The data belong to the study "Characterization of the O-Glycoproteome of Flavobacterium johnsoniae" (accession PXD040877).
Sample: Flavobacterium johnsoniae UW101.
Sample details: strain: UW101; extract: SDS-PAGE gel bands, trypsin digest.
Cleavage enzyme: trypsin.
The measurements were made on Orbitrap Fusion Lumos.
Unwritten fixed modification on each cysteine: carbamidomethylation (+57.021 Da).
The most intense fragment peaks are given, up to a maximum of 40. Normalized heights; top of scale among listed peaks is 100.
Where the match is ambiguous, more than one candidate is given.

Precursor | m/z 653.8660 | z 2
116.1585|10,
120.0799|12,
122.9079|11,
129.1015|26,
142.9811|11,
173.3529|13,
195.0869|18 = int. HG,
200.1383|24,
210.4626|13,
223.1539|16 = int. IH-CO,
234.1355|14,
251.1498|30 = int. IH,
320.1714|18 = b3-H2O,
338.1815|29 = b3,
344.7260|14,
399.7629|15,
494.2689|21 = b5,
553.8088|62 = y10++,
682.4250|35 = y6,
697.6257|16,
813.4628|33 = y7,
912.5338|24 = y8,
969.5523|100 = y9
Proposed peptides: {"SIHGVMPVTIPR": "90%"}
Chemical formula: C58H99N17O15S
Protein: Peptidase U61, LD-carboxypeptidase A (Fjoh_1218, A5FKL7)
Species: Flavobacterium johnsoniae
Precursor neutral mass: 1305.717 Da
Order not fixed by the main ion series: S1-I2, P7-R12